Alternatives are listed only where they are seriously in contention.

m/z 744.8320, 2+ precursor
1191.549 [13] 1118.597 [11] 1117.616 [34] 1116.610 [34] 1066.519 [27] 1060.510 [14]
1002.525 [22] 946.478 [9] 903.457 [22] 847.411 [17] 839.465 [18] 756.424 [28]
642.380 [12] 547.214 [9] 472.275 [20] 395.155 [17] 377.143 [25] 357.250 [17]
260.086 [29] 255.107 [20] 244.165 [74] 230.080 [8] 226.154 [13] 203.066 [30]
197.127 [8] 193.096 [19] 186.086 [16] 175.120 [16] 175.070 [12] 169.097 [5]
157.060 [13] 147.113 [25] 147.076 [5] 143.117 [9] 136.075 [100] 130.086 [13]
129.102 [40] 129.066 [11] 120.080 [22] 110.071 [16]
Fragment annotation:
ion	m/z
y1-H2O	129.102
y1-NH3	130.086
Y immonium	136.075
y1	147.113
a2	175.070
b2	203.066
y2-H2O	226.154
y2	244.165
b3	260.086
y3	357.250
y4	472.275
y6	642.380
y7	756.424
y8-CH4SO	839.465
y8	903.457
y9-CH4SO	1002.525
y9	1066.519
Ranked matches:
#1 SDGYYM(+15.99)NGIDLPK	0.90
PTMs: oxidation on M6
Formula: C65H97N15O23S
Explained intensity: 59%
Cleavages seen: 10 of 12
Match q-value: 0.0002
Species: Mytilus edulis
Stretches of unproven order: S1-D2, G8-I9

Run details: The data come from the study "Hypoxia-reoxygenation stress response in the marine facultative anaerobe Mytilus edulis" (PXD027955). Sample from Mytilus edulis. Experimental condition: material: digestive gland mitochondria; extract: phosphoprotein enrichment; treatment: normoxic control. The enzyme used for digestion was trypsin. The experiment used Q Exactive as its mass spectrometer.